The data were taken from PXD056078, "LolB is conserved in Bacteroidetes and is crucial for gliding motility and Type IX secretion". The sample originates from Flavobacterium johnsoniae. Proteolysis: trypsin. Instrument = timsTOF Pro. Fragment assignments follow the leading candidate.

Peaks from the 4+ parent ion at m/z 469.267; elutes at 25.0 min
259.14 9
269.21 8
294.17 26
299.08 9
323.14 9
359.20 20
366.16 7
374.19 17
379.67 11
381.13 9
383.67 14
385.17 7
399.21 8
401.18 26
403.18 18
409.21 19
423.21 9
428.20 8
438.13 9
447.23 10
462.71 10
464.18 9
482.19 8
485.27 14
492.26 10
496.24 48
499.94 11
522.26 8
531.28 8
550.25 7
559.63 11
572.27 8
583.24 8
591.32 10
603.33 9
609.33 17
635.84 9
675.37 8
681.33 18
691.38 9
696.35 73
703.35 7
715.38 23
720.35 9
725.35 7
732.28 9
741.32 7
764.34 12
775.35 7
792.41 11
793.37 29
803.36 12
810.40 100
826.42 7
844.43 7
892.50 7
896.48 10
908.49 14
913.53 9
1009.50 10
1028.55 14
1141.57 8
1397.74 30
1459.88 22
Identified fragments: 359.20 (y3) | 635.84 (y11^2) | 691.38 (y12-NH3^2) | 715.38 (y6) | 896.48 (y8-NH3) | 913.53 (y8) | 1028.55 (y9)
Suggested sequence: VVYNKIEDVVNNKPSR
Match confidence: 90%
Theoretical neutral mass: 1873.0058 Da | Share of listed intensity explained: 10% | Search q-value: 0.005